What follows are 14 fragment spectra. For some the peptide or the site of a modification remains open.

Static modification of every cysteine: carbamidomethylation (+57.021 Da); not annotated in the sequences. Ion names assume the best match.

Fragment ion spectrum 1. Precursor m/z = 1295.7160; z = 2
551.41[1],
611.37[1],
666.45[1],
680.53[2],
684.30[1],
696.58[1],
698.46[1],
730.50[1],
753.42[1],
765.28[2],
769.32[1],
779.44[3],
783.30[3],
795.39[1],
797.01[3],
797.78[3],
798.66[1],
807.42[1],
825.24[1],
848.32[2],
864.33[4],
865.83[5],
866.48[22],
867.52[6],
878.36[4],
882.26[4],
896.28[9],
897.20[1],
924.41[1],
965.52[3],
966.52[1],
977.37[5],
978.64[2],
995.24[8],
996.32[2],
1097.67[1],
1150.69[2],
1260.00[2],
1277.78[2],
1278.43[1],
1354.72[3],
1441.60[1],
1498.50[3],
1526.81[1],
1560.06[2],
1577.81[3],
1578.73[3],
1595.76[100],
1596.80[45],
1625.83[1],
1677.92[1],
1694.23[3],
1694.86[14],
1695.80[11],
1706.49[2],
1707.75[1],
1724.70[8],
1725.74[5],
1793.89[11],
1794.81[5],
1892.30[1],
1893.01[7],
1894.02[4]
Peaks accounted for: b8-H2O = 779.44 | y7 = 866.48 | y7 isotope = 867.52 | b9-H2O = 878.36 | b9 = 896.28 | b9 isotope = 897.20 | y8 = 965.52 | y8 isotope = 966.52 | b10-H2O = 977.37 | y10 = 1150.69 | y12 = 1354.72 | y15-H2O = 1577.81 | y15 = 1595.76 | y15 isotope = 1596.80 | y16 = 1694.86 | y16 isotope = 1695.80 | b18 = 1724.70 | b18 isotope = 1725.74 | y17 = 1793.89 | y17 isotope = 1794.81 | y18 = 1893.01 | y18 isotope = 1894.02
Candidate: LLEATGIVVVPGSGFGQVPGTWHIR
Confidence: 0.99
Elemental formula: C120H188N32O32; Matched intensity: 77%; Bonds covered: 8 of 24

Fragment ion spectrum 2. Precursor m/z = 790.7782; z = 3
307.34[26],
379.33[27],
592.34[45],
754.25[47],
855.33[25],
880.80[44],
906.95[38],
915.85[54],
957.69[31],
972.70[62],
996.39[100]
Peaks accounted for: y3 = 379.33 | y6 = 592.34 | b7 = 754.25 | b8 = 855.33 | y18²⁺ = 915.85 | y19²⁺ = 972.70 | b20²⁺ = 996.39
Candidate: DVVLLDVTPLSLGLETLGGVMTK
Confidence: 0.90
Elemental formula: C106H184N24O34S; Matched intensity: 72%; Bonds covered: 6 of 22

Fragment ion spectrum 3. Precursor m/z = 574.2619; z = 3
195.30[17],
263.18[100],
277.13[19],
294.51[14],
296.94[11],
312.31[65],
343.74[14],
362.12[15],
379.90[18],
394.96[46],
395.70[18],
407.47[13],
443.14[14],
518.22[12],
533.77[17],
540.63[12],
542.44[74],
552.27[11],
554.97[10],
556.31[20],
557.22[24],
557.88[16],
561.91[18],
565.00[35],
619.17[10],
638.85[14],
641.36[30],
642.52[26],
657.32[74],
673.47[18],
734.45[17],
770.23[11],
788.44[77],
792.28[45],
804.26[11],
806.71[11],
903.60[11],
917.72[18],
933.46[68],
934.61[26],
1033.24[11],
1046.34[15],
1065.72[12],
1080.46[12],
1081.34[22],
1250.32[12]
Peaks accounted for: b2 = 195.30 | y2 = 312.31 | y6²⁺ = 394.96 | y4 = 542.44 | b11-H2O²⁺ = 638.85 | y5 = 641.36 | b6 = 657.32 | y11-H2O²⁺ = 673.47 | y6 = 788.44 | y13²⁺ = 792.28 | b7 = 804.26 | b8 = 933.46 | b8 isotope = 934.61 | b9 = 1080.46
Candidate: HGYIGEFEFVDDHR
Confidence: 0.99
Elemental formula: C78H105N21O24; Matched intensity: 50%; Bonds covered: 8 of 13

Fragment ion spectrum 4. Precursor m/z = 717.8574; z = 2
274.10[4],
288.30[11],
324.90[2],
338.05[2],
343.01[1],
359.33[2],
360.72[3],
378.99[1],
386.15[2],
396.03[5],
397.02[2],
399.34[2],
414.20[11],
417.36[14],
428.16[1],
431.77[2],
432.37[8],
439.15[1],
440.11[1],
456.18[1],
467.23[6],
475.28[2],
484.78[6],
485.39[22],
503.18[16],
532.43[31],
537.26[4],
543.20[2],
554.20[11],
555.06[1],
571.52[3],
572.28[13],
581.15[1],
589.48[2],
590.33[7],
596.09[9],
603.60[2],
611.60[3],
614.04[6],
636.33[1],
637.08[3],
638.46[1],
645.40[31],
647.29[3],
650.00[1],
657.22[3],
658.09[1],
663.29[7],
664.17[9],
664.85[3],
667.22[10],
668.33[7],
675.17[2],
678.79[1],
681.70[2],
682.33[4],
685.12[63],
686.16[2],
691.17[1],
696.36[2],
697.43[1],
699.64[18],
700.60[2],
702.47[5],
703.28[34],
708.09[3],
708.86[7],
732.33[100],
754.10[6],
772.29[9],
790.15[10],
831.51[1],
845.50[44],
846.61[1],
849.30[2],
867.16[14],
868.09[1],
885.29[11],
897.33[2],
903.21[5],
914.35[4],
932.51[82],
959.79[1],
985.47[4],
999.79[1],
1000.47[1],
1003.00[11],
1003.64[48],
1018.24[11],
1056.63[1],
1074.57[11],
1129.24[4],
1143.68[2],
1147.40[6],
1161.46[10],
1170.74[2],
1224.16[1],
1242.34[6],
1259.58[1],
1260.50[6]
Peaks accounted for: b3 = 274.10 | y2 = 288.30 | b5-H2O = 414.20 | y3 = 417.36 | b5 = 432.37 | b6-H2O = 485.39 | b6 = 503.18 | y4 = 532.43 | b7-H2O or y11-H2O²⁺ = 572.28 | b7 = 590.33 | y5 = 645.40 | b8 = 703.28 | precursor-H2O²⁺ = 708.86 | y6 = 732.33 | b9-H2O = 772.29 | b9 = 790.15 | y7 = 845.50 | y7 isotope = 846.61 | b10-H2O = 885.29 | y8-H2O = 914.35 | y8 = 932.51 | y9-H2O = 985.47 | y9 = 1003.64 | b11 = 1018.24 | y10 = 1074.57 | b12 = 1147.40 | y11 = 1161.46 | b13 = 1260.50
Candidate: SGESAASISLDELR
Confidence: 0.99
Elemental formula: C58H99N17O25; Matched intensity: 65%; Bonds covered: 11 of 13

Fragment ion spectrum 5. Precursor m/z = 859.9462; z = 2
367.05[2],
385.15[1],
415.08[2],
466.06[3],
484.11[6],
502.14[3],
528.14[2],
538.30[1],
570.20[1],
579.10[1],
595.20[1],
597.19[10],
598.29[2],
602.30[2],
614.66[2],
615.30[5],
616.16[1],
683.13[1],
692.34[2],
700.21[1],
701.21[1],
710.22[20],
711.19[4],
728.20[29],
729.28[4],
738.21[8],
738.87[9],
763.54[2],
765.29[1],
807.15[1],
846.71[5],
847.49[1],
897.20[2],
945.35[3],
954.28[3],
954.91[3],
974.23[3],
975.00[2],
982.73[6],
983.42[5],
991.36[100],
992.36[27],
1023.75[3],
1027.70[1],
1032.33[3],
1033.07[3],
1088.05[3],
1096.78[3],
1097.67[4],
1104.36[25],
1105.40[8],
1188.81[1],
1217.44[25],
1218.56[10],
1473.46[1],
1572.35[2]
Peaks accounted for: b5-H2O = 484.11 | b5 = 502.14 | y5-NH3 = 528.14 | b6-H2O = 597.19 | b6-H2O isotope = 598.29 | b6 = 615.30 | b6 isotope = 616.16 | b7-H2O = 710.22 | b7-H2O isotope = 711.19 | b7 = 728.20 | b7 isotope = 729.28 | y7 = 765.29 | b9 = 954.28 | y9-NH3 = 974.23 | y9 = 991.36 | y9 isotope = 992.36 | y10 = 1104.36 | y10 isotope = 1105.40 | y11 = 1217.44 | y11 isotope = 1218.56
Candidate: EGDTVLLPEYGGLEVK
Confidence: 0.90
Elemental formula: C77H123N17O27; Matched intensity: 76%; Bonds covered: 4 of 15; Organism: Oryza sativa

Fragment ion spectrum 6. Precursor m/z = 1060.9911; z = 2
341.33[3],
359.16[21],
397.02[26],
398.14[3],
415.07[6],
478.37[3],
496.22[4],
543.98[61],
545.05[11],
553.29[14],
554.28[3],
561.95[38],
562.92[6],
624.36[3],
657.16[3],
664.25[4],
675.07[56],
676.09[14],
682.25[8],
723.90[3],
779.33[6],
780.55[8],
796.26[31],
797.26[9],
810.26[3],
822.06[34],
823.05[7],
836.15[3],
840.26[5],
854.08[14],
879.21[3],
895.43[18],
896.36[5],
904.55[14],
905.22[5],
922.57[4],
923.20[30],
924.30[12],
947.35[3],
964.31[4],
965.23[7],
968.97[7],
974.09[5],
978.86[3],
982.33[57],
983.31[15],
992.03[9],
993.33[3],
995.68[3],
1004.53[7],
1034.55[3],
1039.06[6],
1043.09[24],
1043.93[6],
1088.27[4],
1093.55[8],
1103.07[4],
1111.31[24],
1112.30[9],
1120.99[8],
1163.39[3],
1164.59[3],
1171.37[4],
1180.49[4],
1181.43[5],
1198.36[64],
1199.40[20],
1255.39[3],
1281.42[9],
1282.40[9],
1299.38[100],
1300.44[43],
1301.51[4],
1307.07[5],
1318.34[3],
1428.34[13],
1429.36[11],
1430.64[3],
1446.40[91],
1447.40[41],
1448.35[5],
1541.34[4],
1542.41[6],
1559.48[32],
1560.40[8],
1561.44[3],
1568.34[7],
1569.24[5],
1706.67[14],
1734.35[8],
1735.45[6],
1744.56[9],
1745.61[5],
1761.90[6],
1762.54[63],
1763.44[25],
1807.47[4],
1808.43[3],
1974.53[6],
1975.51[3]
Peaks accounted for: y3 = 359.16 | b4-H2O = 397.02 | b4-H2O isotope = 398.14 | b4 = 415.07 | y4 = 496.22 | b5-H2O = 543.98 | b5-H2O isotope = 545.05 | y5 = 553.29 | y5 isotope = 554.28 | b5 = 561.95 | b5 isotope = 562.92 | b6-H2O = 657.16 | y6-H2O = 664.25 | b6 = 675.07 | b6 isotope = 676.09 | y6 = 682.25 | y7 = 796.26 | y7 isotope = 797.26 | b7 = 822.06 | b7 isotope = 823.05 | y15²⁺ = 854.08 | y16²⁺ = 904.55 | b8-H2O = 905.22 | b8 = 923.20 | b8 isotope = 924.30 | y9-H2O = 964.31 | y9-NH3 = 965.23 | y17²⁺ = 968.97 | y9 = 982.33 | y9 isotope = 983.31 | y10 = 1111.31 | y10 isotope = 1112.30 | y11-NH3 = 1181.43 | y11 = 1198.36 | y11 isotope = 1199.40 | y12-H2O = 1281.42 | y12-NH3 = 1282.40 | y12 = 1299.38 | y12 isotope = 1300.44 | y13-H2O = 1428.34 | y13-H2O isotope = 1429.36 | y13 = 1446.40 | y13 isotope = 1447.40 | y14 = 1559.48 | y14 isotope = 1560.40 | b14 = 1568.34 | b14 isotope = 1569.24 | y15 = 1706.67 | b16-H2O = 1744.56 | b16 = 1762.54 | b16 isotope = 1763.44 | b18 = 1974.53 | b18 isotope = 1975.51
Candidate: (+42.01)-AAETFLFTSESVNEGHPDK
Confidence: 0.99
Elemental formula: C93H137N23O34; Matched intensity: 82%; Bonds covered: 15 of 18

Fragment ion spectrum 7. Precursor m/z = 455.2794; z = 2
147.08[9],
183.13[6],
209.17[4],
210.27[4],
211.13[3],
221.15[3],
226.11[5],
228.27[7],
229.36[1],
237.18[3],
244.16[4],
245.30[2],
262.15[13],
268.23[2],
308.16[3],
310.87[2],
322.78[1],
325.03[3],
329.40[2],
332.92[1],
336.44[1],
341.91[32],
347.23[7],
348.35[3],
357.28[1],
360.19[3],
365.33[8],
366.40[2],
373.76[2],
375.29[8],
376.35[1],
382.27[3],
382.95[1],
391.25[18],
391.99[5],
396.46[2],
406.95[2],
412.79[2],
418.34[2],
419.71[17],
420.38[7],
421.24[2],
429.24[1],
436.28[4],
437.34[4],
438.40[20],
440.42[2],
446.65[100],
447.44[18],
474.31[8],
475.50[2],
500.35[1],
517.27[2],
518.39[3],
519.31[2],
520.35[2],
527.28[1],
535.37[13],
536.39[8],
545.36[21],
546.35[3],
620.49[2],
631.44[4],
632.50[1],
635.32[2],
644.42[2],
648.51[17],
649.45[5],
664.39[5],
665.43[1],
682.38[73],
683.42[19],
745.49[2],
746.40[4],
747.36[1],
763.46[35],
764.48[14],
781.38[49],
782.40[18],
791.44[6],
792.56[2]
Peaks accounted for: y1 = 147.08 | b2-H2O = 210.27 | b2 = 228.27 | y2-H2O = 244.16 | y2 = 262.15 | y6²⁺ = 341.91 | b3-H2O = 347.23 | b3 = 365.33 | b3 isotope = 366.40 | y3 = 375.29 | y3 isotope = 376.35 | y7²⁺ = 391.25 | b4-H2O = 418.34 | b4 = 436.28 | precursor-H2O²⁺ = 446.65 | y4 = 474.31 | y4 isotope = 475.50 | b5-NH3 = 518.39 | b5 = 535.37 | y5 = 545.36 | y5 isotope = 546.35 | a6 = 620.49 | b6-NH3 = 631.44 | b6-NH3 isotope = 632.50 | b6 = 648.51 | b6 isotope = 649.45 | y6-H2O = 664.39 | y6 = 682.38 | y6 isotope = 683.42 | b7-H2O = 745.49 | b7-NH3 = 746.40 | b7-NH3 isotope = 747.36 | b7 = 763.46 | y7 = 781.38 | y7 isotope = 782.40
Candidate: KVHAVIDK
Confidence: 0.99
Elemental formula: C41H72N12O11; Matched intensity: 74%; Bonds covered: 7 of 7

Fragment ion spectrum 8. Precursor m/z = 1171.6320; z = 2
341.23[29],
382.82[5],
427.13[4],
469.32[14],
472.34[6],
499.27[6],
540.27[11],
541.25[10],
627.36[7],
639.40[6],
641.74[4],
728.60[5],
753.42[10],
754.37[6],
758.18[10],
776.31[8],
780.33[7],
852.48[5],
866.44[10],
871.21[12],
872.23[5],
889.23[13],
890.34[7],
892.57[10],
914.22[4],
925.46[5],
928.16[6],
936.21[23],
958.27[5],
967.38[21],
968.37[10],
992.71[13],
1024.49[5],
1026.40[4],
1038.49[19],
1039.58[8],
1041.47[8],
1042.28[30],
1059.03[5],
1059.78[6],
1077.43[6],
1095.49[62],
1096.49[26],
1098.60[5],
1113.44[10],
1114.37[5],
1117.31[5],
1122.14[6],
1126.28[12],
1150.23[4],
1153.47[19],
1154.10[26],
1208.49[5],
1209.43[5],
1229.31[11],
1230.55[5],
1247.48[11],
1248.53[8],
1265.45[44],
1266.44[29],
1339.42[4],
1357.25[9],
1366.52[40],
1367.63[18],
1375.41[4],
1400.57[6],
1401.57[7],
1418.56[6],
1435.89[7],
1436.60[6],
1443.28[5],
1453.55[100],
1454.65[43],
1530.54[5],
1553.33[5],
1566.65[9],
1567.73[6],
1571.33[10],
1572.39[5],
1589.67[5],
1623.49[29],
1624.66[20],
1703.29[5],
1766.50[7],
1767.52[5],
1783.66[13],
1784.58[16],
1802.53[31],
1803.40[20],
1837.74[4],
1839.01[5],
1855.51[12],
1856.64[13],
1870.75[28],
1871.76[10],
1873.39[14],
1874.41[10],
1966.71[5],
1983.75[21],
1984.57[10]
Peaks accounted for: y5 = 540.27 | y6 = 639.40 | y7 = 753.42 | y7 isotope = 754.37 | b7-H2O = 758.18 | y8 = 866.44 | b8-H2O = 871.21 | b8-H2O isotope = 872.23 | b8 = 889.23 | b8 isotope = 890.34 | y18²⁺ = 892.57 | y19²⁺ = 936.21 | b9-H2O = 958.27 | y9 = 967.38 | y9 isotope = 968.37 | y10 = 1038.49 | y10 isotope = 1039.58 | y21²⁺ = 1042.28 | y11 = 1095.49 | y11 isotope = 1096.49 | y22²⁺ = 1122.14 | y12 = 1208.49 | y12 isotope = 1209.43 | b12-H2O = 1229.31 | b12 or y13-H2O = 1247.48 | y13 = 1265.45 | y13 isotope = 1266.44 | y14 = 1366.52 | y14 isotope = 1367.63 | b14 = 1375.41 | y15-NH3 = 1436.60 | y15 = 1453.55 | y15 isotope = 1454.65 | y16 = 1566.65 | y16 isotope = 1567.73 | b16 = 1589.67 | y17 = 1623.49 | y17 isotope = 1624.66 | y18 = 1783.66 | b18-H2O = 1784.58 | b18 = 1802.53 | b18 isotope = 1803.40 | y19 = 1870.75 | y19 isotope = 1871.76 | y20-NH3 = 1966.71 | y20 or b20-H2O = 1983.75
Candidate: VCVLSCGISTGLGATINVAKPPK
Confidence: 0.99
Elemental formula: C101H176N28O31S2; Matched intensity: 66%; Bonds covered: 17 of 22

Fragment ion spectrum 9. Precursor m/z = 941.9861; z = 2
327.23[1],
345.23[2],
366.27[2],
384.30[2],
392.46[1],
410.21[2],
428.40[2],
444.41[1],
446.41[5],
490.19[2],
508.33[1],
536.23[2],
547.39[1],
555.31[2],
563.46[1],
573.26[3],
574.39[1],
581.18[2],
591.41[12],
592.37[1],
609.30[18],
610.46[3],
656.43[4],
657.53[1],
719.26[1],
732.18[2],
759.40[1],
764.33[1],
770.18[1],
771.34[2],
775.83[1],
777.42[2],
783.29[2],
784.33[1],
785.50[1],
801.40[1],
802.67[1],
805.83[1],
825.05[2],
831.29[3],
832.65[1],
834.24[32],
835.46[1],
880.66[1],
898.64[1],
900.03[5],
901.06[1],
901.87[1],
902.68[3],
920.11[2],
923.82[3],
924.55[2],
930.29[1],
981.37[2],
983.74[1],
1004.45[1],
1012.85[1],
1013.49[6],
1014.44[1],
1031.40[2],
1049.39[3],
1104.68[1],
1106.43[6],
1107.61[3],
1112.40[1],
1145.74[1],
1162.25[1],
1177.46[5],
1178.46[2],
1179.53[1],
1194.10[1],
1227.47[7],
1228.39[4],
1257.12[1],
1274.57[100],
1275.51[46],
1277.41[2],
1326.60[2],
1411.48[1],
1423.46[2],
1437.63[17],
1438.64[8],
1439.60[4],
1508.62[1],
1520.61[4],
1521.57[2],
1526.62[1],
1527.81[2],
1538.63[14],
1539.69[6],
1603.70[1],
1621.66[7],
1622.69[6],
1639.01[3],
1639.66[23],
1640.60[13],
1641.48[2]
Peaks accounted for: b5-H2O = 591.41 | b5-H2O isotope = 592.37 | b5 = 609.30 | b5 isotope = 610.46 | y6 = 656.43 | y6 isotope = 657.53 | b7 = 777.42 | b8 = 834.24 | b9 = 981.37 | y9-H2O = 1031.40 | y9 = 1049.39 | y10 = 1106.43 | y10 isotope = 1107.61 | y11 = 1177.46 | y11 isotope = 1178.46 | b11 = 1227.47 | b11 isotope = 1228.39 | y12 = 1274.57 | y12 isotope = 1275.51 | y13 = 1437.63 | y13 isotope = 1438.64 | y14-H2O = 1520.61 | y14-H2O isotope = 1521.57 | y14 = 1538.63 | y14 isotope = 1539.69 | b15-H2O = 1621.66 | b15 = 1639.66 | b15 isotope = 1640.60
Candidate: TDKTYPAGFMDVISIPK
Confidence: 0.99
Elemental formula: C86H135N19O26S; Matched intensity: 74%; Bonds covered: 9 of 16

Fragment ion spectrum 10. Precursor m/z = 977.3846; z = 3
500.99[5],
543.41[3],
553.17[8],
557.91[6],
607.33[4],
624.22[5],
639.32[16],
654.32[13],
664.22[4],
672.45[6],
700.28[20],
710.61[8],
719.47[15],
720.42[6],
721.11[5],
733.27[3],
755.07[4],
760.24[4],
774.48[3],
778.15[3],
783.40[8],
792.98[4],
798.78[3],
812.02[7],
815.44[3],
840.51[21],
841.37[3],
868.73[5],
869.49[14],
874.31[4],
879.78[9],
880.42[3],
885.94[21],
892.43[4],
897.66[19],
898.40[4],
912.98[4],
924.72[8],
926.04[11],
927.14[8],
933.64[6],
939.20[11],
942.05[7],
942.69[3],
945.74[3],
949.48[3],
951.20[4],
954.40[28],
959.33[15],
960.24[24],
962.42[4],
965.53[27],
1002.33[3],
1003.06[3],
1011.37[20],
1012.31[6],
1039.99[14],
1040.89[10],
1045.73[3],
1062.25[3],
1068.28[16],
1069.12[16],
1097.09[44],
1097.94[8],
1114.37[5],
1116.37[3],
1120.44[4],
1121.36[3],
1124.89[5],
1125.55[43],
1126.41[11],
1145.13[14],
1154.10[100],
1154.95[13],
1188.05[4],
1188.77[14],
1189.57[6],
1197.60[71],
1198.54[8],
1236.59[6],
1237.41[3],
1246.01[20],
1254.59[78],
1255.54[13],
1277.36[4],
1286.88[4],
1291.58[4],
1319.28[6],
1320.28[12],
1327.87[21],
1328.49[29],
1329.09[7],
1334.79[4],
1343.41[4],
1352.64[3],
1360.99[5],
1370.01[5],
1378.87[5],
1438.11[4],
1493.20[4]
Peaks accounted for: y5 = 553.17 | b5 = 624.22 | y11²⁺ = 639.32 | y6 = 654.32 | b6-NH3 = 664.22 | y12²⁺ = 719.47 | y7 = 783.40 | y8 or y16²⁺ = 840.51 | y30³⁺ = 885.94 | y18²⁺ = 897.66 | y19²⁺ = 926.04 | y31³⁺ = 939.20 | y20²⁺ = 954.40 | y22²⁺ = 1011.37 | y23²⁺ = 1039.99 | y24²⁺ = 1068.28 | y25²⁺ = 1097.09 | y10 = 1114.37 | y26²⁺ = 1125.55 | y27-H2O²⁺ = 1145.13 | y27²⁺ = 1154.10 | y28²⁺ = 1197.60 | y29²⁺ = 1254.59 | y30²⁺ = 1328.49
Candidate: DCFNSGGGGGGGGGGGGGGACYNCGETGHLAR
Confidence: 0.99
Elemental formula: C113H168N42O45S3; Matched intensity: 54%; Bonds covered: 19 of 31; Organism: Oryza sativa

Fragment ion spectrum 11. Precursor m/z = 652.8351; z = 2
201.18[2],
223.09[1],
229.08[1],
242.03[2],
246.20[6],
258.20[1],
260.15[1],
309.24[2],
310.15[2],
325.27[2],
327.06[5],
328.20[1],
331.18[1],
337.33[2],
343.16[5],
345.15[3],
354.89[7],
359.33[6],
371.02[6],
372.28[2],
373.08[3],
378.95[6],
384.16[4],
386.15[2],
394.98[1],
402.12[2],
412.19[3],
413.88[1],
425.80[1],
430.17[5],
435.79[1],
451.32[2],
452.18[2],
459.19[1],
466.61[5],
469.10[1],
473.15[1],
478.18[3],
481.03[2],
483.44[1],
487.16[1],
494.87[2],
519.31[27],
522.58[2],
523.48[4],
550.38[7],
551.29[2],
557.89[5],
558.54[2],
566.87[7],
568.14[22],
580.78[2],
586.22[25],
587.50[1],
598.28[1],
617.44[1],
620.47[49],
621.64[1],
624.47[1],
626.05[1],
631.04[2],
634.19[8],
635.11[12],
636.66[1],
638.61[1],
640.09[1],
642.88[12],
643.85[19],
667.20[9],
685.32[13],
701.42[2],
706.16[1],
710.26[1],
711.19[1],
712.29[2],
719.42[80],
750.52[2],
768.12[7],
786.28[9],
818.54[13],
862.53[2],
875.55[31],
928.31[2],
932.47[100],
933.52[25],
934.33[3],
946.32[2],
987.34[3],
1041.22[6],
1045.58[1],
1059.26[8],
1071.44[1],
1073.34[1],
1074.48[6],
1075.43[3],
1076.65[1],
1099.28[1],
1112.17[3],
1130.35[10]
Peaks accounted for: y2 = 246.20 | a4 = 345.15 | y3 = 359.33 | b4 = 373.08 | b5-H2O = 412.19 | b5 = 430.17 | y4 = 519.31 | y10²⁺ = 523.48 | y11²⁺ = 566.87 | b7-H2O = 568.14 | b7 = 586.22 | y5 = 620.47 | y5 isotope = 621.64 | precursor-H2O²⁺ = 643.85 | b8-H2O = 667.20 | b8 = 685.32 | y6 = 719.42 | b9 = 786.28 | y7 = 818.54 | y8 = 875.55 | b10-H2O = 928.31 | y9 = 932.47 | y9 isotope = 933.52 | b10 = 946.32 | b12 = 1130.35
Candidate: GDSIGGVVTCIAR
Confidence: 0.99
Elemental formula: C53H93N17O19S; Matched intensity: 70%; Bonds covered: 11 of 12; Organism: Oryza sativa

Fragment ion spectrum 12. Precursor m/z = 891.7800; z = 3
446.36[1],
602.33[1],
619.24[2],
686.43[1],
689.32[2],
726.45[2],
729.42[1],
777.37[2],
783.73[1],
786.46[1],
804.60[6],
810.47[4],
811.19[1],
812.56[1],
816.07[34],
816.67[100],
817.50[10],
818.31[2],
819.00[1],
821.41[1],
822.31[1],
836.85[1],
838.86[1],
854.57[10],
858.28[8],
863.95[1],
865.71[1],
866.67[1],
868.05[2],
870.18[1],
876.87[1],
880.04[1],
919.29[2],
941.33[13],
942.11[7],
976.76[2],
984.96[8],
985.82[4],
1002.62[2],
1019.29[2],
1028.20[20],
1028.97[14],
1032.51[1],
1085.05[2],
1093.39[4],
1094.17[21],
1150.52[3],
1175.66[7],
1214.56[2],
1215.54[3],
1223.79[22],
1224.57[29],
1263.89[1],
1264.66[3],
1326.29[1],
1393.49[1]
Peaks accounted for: b6-NH3 = 689.32 | y21³⁺ = 816.07 | y22³⁺ = 854.57 | y8 = 919.29 | y16²⁺ = 941.33 | y17²⁺ = 984.96 | y18²⁺ = 1028.20 | y19²⁺ = 1093.39 | y21²⁺ = 1223.79
Candidate: INPYMSSPCHVELILSEKEEAVK
Confidence: 0.99
Elemental formula: C117H189N29O38S2; Matched intensity: 31%; Bonds covered: 7 of 22; Organism: Oryza sativa

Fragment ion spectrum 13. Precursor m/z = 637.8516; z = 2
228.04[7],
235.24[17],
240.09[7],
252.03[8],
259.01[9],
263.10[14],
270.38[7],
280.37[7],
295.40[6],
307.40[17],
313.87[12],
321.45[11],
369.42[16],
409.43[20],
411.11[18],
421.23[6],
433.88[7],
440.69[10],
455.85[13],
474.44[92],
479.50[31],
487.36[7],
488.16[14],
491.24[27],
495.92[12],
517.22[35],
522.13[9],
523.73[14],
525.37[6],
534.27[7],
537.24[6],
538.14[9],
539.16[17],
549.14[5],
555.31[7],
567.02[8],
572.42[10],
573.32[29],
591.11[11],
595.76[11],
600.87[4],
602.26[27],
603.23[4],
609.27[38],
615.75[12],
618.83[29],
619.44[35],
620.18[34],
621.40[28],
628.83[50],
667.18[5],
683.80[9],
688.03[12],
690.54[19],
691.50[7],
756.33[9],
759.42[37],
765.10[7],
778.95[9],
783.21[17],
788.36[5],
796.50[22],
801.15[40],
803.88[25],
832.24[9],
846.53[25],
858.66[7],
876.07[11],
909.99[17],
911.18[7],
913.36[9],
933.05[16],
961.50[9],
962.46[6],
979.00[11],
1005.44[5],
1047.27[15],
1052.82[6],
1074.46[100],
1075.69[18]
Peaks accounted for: b4-H2O = 411.11 | y4 = 474.44 | a5 = 488.16 | y5-H2O = 555.31 | y5 = 573.32 | precursor-H2O²⁺ = 628.83 | y7 = 759.42 | b8 = 801.15 | y8 = 846.53 | y9 = 961.50 | y9 isotope = 962.46 | y10 = 1074.46
Candidate: VTIDSDAVSVLR
Confidence: 0.65

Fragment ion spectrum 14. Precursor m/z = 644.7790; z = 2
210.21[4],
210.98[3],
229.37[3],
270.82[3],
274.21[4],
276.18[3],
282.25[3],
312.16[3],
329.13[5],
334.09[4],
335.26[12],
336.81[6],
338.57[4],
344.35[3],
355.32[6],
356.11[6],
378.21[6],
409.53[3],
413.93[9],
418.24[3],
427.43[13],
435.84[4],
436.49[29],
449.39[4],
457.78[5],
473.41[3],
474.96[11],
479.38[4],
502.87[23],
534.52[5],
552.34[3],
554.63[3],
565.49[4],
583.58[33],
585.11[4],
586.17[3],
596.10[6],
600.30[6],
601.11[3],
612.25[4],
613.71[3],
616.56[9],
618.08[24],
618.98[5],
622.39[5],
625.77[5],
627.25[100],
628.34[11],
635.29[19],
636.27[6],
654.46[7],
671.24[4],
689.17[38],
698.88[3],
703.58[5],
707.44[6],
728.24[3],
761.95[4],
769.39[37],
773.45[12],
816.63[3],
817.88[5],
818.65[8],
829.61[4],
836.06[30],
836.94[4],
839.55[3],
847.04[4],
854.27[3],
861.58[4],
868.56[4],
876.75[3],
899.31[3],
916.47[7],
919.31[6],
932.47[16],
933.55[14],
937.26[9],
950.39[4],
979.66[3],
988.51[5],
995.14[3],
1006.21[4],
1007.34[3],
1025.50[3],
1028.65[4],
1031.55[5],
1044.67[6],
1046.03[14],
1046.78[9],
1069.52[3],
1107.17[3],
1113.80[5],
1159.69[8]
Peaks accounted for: b7 = 413.93 | y5 = 502.87 | y6 = 618.08 | y6 isotope = 618.98 | y7 = 689.17 | y10 = 932.47 | y12 = 1046.03
Candidate: AGGGGGGGEADAAGER
Confidence: 0.75

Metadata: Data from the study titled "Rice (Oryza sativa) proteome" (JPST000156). The sample is from Oryza sativa. The proteins were cleaved with trypsin. Source instrument: LTQ Orbitrap. Fragments were measured at unit resolution, so match them within 0.5 m/z.